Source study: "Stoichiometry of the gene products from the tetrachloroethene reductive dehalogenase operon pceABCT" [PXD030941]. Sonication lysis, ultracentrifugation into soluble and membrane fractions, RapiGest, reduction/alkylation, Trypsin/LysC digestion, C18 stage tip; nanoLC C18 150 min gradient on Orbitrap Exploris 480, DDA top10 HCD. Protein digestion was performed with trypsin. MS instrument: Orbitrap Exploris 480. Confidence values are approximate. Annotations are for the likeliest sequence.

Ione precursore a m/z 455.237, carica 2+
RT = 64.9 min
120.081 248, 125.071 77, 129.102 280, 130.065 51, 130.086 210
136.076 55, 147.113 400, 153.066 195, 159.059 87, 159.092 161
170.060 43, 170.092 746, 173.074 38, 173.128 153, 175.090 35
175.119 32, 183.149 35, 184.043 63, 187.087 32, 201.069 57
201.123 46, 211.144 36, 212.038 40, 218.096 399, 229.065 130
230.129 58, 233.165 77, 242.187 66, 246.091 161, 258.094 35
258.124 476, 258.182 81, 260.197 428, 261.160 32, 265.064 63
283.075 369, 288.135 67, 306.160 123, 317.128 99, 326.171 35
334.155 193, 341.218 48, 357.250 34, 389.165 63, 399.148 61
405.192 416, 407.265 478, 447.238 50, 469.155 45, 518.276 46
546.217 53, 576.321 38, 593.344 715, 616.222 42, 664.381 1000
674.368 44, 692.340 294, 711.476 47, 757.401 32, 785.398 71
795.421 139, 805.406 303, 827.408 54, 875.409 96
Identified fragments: 147.113 y1, 260.197 y2, 407.265 y3, 593.344 y4, 664.381 y5, 795.421 y6, 246.091 b2, 317.128 b3, 129.102 y1-H2O, 130.086 y1-NH3, 242.187 y2-H2O, 576.321 y4-NH3, 229.065 b2-NH3, 218.096 a2, 230.129 int(AW-CO), 233.165 int(FL-CO), 258.124 int(AW), 261.160 int(FL), 306.160 int(WF-CO), 334.155 int(WF), 389.165 int(MAW), 405.192 int(AWF), 447.238 int(WFL), 518.276 int(AWFL), 120.081 imm. F, 159.092 imm. W
Top hit: NMAWFLK
Estimated probability: 0.99
Modified residues: none
Calculated mass: 908.4578 Da
Share of listed intensity explained: 64%
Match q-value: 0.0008